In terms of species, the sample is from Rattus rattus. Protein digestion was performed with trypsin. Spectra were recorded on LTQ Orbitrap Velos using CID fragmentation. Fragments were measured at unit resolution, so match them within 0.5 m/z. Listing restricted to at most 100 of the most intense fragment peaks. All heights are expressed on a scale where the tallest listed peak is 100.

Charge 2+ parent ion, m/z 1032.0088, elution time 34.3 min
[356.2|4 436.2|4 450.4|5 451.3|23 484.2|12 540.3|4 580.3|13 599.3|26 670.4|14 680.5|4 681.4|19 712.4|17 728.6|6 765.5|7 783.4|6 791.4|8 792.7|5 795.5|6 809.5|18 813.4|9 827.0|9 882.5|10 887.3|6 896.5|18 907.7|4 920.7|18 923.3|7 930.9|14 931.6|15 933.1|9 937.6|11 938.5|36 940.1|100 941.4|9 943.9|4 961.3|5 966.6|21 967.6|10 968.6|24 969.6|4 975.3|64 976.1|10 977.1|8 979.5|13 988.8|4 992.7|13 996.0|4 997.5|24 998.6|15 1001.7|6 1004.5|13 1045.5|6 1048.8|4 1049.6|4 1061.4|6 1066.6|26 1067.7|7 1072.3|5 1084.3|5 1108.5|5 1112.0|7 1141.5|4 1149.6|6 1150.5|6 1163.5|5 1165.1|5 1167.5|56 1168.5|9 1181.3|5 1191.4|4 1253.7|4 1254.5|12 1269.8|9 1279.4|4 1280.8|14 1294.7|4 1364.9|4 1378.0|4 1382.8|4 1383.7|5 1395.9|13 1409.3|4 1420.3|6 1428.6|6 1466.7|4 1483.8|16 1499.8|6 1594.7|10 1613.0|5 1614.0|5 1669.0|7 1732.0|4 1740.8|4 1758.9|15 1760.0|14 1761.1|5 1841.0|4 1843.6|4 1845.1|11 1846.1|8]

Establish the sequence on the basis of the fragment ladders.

The precursor, m/z 1032.0088 with charge state 2+, has neutral mass 2062.003 Da.

y series, read from the C-terminus, beginning at water plus a proton (19.018):
y1 451.3: +432.3 = K(+304.21)
y2 580.3: +129.0 = E
y3 681.4: +101.1 = T
y4 809.5: +128.1 = Q
y5 938.5: +129.0 = E
y6 1066.6: +128.1 = Q
y7 1167.5: +100.9 = T
y8 1280.8: +113.3 = L/I
y9 1395.9: +115.1 = D
MH+ minus the last y ion: 667.1 = a gap that this step does not resolve

In the b series, reading runs from the N-terminus and begins at a proton (1.007):
b? 540.3: +539.3 = a gap that this step does not resolve
b? 783.4: +243.1 = perhaps D + Q, or E + N, or G + W, or R + S (order unknown)
b? 896.5: +113.1 = L/I
b? 997.5: +101.0 = T
b? 1254.5: +257.0 = perhaps A + W, or C(+57.02) + P, or E + Q, or R + T (order unknown)
b? 1382.8: +128.3 = Q
b? 1483.8: +101.0 = T
b? 1613.0: +129.2 = E
Gap between the last b ion and the whole peptide (MH+, less water): 432.0 = K(+304.21)

From b 540.3, y 1395.9 and the neutral mass: 127.8 = Q

Partial sequence: <gap 539.3>QDLTQEQTEK[iTRAQ8plex]. L stands for leucine or isoleucine, which have the same mass.

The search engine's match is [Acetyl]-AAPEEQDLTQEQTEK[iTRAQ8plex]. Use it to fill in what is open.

[Acetyl]-AAPEE accounts for the 539.3 gap (calc. 539.223).
Whole peptide: calculated 2062.001 Da, measured 2062.003.

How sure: 99%
Peak labels:
451.3  y1
540.3  b5
580.3  y2
681.4  y3
765.5  b7-H2O
783.4  b7
791.4  y4-H2O
809.5  y4
827.0  y11(2+)
882.5  y12-H2O(2+)
896.5  b8
920.7  y5-H2O
938.5  y5
940.1  y13(2+)
966.6  y14-H2O(2+)
975.3  y14(2+)
979.5  b9-H2O
997.5  b9
998.6  b9 iso1
1048.8  y6-H2O
1049.6  y6-NH3
1066.6  y6
1067.7  y6 iso1
1108.5  b10-NH3
1149.6  y7-H2O
1167.5  y7
1168.5  y7 iso1
1254.5  b11
1280.8  y8
1382.8  b12
1395.9  y9
1466.7  b13-NH3
1483.8  b13
1594.7  b14-H2O
1613.0  b14
1614.0  b14 iso1